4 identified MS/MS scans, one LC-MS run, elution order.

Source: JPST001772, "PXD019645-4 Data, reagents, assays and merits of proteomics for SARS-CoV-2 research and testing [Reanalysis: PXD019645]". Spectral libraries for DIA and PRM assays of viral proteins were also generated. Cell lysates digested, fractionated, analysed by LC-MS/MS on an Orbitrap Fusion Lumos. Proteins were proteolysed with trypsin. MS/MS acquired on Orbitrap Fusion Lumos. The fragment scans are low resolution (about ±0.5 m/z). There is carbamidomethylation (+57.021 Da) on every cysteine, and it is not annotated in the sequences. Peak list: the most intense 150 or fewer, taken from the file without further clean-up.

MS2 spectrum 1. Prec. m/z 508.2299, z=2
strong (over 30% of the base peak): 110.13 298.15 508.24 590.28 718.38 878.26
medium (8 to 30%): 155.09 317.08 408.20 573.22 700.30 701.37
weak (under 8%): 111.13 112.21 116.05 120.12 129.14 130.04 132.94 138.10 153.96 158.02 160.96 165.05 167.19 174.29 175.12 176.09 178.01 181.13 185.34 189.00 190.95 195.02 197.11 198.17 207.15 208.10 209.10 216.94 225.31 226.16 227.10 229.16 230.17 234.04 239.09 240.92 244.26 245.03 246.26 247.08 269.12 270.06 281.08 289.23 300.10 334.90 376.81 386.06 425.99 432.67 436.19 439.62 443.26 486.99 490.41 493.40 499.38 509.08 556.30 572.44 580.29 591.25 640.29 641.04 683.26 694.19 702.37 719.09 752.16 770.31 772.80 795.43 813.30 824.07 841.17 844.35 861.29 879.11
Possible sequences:
1) HCQPGNFR - 99%
Mass error: -0.1 ppm
Assignments:
* 175.12 = y1
* 436.19 = y3
* 493.40 = y4
* 590.28 = y5
* 718.38 = y6
* 878.26 = y7
* 298.15 = b2
* 694.19 = b6
* 573.22 = y5-17
* 700.30 = y6-18
* 701.37 = y6-17
* 861.29 = y7-17
* 408.20 = b3-18
* 270.06 = a2
* 591.25 = y5+i
* 702.37 = y6-17+i
* 879.11 = y7+i

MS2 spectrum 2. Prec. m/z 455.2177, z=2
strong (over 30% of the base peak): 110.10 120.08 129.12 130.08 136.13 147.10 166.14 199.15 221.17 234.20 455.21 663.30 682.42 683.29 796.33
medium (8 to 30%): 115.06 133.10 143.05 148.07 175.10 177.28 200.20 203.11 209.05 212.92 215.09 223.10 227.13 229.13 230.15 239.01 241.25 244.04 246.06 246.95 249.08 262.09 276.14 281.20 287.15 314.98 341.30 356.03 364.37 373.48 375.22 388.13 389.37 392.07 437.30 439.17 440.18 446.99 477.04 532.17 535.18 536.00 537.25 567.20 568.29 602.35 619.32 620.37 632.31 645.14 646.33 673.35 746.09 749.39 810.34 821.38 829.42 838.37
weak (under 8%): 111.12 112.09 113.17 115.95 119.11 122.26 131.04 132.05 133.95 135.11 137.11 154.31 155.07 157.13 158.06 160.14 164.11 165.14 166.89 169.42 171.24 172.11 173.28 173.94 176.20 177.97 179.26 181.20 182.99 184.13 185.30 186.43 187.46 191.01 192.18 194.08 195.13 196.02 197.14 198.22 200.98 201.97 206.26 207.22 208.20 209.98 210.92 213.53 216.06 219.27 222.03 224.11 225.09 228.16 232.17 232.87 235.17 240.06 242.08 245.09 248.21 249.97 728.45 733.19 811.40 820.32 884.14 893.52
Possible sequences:
1) VM[+15.9949]QCLSR - 90%
Mass error: +0.0 ppm
Assignments:
* 175.10 = y1
* 262.09 = y2
* 663.30 = y5
* 810.34 = y6
* 246.95 = b2
* 157.13 = y1-18
* 229.13 = b2-18
* 375.22 = y3 or b3
* 535.18 = y4 or b4
* 811.40 = y6+i

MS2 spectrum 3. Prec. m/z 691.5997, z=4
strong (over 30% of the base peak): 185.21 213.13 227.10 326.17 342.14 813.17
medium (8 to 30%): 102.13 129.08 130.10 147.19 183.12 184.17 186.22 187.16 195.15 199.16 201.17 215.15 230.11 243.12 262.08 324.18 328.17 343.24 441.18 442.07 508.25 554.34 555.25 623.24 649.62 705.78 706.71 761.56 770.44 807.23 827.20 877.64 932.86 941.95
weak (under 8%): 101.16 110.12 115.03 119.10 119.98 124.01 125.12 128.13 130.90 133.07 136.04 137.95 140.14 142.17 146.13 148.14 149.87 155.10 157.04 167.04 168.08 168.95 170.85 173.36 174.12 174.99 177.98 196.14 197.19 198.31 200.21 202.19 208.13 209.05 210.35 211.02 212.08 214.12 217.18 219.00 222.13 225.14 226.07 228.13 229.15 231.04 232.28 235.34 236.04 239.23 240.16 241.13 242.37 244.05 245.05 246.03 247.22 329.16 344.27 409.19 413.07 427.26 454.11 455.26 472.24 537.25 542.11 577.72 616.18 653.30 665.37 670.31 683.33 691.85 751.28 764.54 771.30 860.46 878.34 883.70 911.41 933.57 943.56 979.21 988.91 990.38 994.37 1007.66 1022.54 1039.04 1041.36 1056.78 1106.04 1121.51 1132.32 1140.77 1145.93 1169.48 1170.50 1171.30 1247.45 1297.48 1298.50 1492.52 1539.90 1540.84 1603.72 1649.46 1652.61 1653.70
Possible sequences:
1) VLDPEVTQQTIELKEECKDFVDK - 99%
Mass error: +0.5 ppm
Assignments:
* 147.19 = y1
* 262.08 = y2
* 508.25 = y4
* 623.24 = y5
* 751.28 = y6
* 911.41 = y7
* 1297.48 = y10
* 649.62 = y10^2
* 705.78 = y11^2
* 770.44 = y12^2
* 827.20 = y13^2
* 877.64 = y14^2
* 941.95 = y15^2
* 813.17 = y20^3
* 213.13 = b2
* 328.17 = b3
* 554.34 = b5
* 653.30 = b6
* 129.08 = y1-18
* 761.56 = y12-18^2
* 195.15 = b2-18
* 185.21 = a2
* 1298.50 = y10+i

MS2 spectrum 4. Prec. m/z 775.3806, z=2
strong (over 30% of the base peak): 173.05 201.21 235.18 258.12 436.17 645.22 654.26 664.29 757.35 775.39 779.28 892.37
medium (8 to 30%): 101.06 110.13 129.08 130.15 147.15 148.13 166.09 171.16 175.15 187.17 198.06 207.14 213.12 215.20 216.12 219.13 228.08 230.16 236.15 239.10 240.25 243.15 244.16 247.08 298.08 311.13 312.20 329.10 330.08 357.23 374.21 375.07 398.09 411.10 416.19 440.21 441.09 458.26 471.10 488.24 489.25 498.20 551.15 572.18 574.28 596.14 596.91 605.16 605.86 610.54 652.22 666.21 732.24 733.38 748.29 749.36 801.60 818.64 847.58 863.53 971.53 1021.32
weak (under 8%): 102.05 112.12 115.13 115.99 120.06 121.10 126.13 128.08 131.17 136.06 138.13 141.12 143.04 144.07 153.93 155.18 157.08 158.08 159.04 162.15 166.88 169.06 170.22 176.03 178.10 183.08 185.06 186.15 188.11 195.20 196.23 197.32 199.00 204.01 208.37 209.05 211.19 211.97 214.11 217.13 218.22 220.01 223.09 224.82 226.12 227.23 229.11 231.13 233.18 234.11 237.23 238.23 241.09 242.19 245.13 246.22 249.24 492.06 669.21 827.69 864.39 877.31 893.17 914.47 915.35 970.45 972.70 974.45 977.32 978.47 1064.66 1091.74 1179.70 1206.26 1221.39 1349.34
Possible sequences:
1) ATRSYLGQPCGSPR - 90%
Mass error: -0.0 ppm
Assignments:
* 175.15 = y1
* 971.53 = y9
* 1221.39 = y11
* 173.05 = b2
* 329.10 = b3
* 877.31 = b8
* 974.45 = b9
* 157.08 = y1-18
* 158.08 = y1-17
* 155.18 = b2-18
* 311.13 = b3-18
* 312.20 = b3-17
* 732.24 = b7-17
* 551.15 = a5
* 664.29 = a6
* 398.09 = b4-18 or y4-18
* 416.19 = y4 or b4
* 136.06 = immonium Y
* 972.70 = y9+i